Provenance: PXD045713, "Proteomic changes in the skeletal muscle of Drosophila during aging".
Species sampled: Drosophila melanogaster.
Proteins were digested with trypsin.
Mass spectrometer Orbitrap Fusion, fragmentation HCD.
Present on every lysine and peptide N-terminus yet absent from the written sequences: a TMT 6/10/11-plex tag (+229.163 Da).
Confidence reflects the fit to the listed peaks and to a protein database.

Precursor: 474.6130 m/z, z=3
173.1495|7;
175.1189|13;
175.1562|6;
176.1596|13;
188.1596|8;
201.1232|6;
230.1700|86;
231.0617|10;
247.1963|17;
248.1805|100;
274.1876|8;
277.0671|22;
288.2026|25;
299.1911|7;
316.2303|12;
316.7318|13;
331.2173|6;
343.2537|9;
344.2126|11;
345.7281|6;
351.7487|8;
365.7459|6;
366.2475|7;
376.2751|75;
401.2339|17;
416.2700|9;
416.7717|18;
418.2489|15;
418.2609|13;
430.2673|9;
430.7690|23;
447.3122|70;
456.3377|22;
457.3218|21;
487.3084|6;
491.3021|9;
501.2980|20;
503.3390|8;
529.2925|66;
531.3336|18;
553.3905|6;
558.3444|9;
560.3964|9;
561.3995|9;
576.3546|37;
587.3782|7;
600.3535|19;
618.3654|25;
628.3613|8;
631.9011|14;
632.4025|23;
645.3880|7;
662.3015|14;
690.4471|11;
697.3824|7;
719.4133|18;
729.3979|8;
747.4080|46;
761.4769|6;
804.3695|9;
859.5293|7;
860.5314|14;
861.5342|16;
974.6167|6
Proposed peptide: TSLSEVEAK [0.99]
Mods: only the fixed ones; Calculated mass: 1420.8179 Da; Precursor mass error: -0.5 ppm; Intensity explained: 38%; Bonds covered: 8 of 8; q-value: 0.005; Species: Drosophila melanogaster; Order taken from the database: none
Peaks accounted for: {"376.2751": "y1", "447.3122": "y2", "576.3546": "y3", "331.2173": "b1", "418.2489": "b2", "531.3336": "b3", "618.3654": "b4", "747.4080": "b5", "558.3444": "y3-H2O", "600.3535": "b4-H2O", "729.3979": "b5-H2O", "503.3390": "a3", "719.4133": "a5", "230.1700": "intact tag"}